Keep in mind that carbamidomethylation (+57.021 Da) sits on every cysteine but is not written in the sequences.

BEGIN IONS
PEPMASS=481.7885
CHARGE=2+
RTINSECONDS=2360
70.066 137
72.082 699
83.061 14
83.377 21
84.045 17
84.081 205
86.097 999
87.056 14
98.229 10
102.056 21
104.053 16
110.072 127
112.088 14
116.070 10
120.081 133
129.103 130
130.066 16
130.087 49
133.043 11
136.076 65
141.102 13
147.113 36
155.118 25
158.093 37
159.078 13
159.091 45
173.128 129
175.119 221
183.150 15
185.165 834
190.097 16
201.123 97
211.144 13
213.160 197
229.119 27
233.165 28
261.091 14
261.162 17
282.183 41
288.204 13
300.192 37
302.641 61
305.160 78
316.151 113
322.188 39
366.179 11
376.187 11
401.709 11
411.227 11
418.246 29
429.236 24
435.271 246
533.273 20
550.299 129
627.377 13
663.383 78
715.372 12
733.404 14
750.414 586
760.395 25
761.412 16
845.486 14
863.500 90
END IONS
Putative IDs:
1) VLSLDLFR - 99%
PTMs: none
Calculated monoisotopic mass: 961.5597 Da
Error: +2.9 ppm
Cleavages seen: 7 of 7
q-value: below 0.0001
From protein: serine--tRNA ligase (EmuJ_001197300, A0A068XUU2)
Residues: 2-9
Precursor neutral mass: 961.562 Da
Order not fixed by the main ion series: none
Peaks accounted for: 175.119 is y1; 322.188 is y2; 435.271 is y3; 550.299 is y4; 663.383 is y5; 750.414 is y6; 863.500 is y7; 213.160 is b2; 300.192 is b3; 158.093 is y1-17; 305.160 is y2-17; 418.246 is y3-17; 533.273 is y4-17; 845.486 is y7-18; 282.183 is b3-18; 185.165 is a2; 173.128 is int. LS-28; 201.123 is int. LS; 229.119 is int. LD; 233.165 is int. LF-28; 261.162 is int. LF; 316.151 is int. SLD; 376.187 is int. DLF; 429.236 is int. LSLD; 72.082 is imm V; 86.097 is imm L/I; 112.088 is imm R-17; 120.081 is imm F

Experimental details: Biological source: Echinococcus multilocularis. Experimental condition: material: metacestode vesicle tissue; method: nanoLC C18, Q Exactive, data-dependent label-free. Digestion: trypsin. Precursor fragmentation: HCD.